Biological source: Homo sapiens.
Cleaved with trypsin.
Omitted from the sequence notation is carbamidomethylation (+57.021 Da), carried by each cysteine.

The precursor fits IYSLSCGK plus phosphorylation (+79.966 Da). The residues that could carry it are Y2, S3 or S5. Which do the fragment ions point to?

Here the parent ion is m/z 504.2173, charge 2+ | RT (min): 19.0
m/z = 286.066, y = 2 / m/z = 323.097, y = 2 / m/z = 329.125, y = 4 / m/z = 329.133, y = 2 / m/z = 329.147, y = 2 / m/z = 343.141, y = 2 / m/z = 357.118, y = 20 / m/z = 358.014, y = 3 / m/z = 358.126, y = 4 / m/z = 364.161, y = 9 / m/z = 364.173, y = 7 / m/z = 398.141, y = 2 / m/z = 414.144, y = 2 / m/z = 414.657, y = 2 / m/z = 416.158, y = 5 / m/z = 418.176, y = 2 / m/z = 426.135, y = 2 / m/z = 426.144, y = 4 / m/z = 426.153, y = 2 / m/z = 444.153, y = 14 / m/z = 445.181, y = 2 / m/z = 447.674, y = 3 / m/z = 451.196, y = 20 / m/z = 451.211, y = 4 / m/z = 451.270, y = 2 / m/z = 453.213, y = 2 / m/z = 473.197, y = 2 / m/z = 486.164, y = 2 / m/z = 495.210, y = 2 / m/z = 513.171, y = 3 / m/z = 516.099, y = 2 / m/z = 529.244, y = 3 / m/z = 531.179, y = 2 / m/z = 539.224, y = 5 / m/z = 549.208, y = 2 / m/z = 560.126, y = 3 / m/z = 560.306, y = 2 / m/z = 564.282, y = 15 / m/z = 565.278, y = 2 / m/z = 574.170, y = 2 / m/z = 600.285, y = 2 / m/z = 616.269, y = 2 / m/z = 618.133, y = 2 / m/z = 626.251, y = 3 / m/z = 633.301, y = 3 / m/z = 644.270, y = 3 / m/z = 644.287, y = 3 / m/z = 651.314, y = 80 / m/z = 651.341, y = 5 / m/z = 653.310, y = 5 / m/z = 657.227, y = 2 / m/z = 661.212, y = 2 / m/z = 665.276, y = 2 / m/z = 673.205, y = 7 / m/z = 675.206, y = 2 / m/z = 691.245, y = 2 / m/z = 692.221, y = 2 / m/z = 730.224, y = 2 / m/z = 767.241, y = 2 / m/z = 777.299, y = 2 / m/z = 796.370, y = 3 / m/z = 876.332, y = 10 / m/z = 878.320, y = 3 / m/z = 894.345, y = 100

The modification resides on Y2; written in full, IY(ph)SLSCGK. Ion evidence (b2 at 357.118 and y6 at 651.314) fits Y2, not S3. b2 at 357.118, y4 at 451.196 and y6 at 651.314: consistent with Y2, not with S5.

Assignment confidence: 99%
Peak identities: {"a2": 329.125, "b2": 357.118, "y3": 364.161, "a3": 416.158, "int(LSCG)": 418.176, "b3-H2O": 426.144, "b3": 444.153, "y7(2+)": 447.674, "y4": 451.196, "p-H2O(2+)": 495.210, "b4-H2O": 539.224, "y5": 564.282, "b5-H2O": 626.251, "y6-H2O": 633.301, "b5": 644.270, "y6": 651.314, "y7-H2O": 876.332, "y7": 894.345}